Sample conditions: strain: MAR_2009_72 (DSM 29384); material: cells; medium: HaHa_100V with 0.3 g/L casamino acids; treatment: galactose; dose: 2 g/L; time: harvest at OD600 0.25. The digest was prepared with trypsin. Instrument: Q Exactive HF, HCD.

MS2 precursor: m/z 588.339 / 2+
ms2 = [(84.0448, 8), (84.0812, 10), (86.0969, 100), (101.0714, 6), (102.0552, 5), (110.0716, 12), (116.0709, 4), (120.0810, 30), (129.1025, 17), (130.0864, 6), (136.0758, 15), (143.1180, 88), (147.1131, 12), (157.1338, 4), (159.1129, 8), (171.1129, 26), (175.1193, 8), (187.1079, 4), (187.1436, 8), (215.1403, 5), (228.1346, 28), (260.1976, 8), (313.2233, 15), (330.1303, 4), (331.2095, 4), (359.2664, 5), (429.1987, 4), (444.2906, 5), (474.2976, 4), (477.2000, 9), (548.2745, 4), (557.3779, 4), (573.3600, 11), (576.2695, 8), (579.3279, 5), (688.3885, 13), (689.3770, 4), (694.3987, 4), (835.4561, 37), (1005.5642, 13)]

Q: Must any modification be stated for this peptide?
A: No, none.

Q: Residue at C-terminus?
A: Lysine (K).

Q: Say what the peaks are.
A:
84.0812  imm. K-NH3
86.0969  imm. L/I
120.0810  imm. F
129.1025  y1-H2O
130.0864  y1-NH3
143.1180  a2
147.1131  y1
171.1129  b2
228.1346  b3
260.1976  y2
330.1303  DVD internal
359.2664  y3
429.1987  DVDV internal
474.2976  y4
477.2000  FDVD internal
573.3600  y5
579.3279  prec-H2O++
688.3885  y6
835.4561  y7
1005.5642  y9

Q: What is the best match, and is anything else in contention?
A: GLGIFDVDVIK
Match confidence: 99%